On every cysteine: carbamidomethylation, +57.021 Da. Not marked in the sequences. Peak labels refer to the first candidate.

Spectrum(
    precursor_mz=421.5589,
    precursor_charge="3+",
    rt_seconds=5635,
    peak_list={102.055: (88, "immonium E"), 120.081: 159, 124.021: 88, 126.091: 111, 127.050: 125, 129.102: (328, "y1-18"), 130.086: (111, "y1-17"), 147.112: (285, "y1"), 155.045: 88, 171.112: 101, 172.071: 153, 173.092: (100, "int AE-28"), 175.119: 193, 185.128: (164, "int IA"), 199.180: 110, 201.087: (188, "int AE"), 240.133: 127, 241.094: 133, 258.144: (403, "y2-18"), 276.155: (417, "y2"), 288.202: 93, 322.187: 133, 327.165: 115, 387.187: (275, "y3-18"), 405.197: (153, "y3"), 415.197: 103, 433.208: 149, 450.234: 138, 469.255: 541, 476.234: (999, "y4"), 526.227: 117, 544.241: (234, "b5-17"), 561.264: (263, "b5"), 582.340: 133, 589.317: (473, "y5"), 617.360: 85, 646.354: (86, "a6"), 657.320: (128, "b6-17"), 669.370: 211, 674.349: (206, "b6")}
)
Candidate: STRESLIAEEK
Confidence: 0.99
Mass error: +2.7 ppm
Intensity explained: 60%
Bonds covered: 6 of 10
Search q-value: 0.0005
Observed mass: 1261.655 Da
Order not shown by the fragments: S1-S5

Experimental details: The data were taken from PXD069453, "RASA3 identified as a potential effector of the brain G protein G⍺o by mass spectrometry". The sample was sourced from Mus musculus. The digesting enzyme was trypsin. Mass spectrometer: Q Exactive Plus. Fragmentation method: HCD.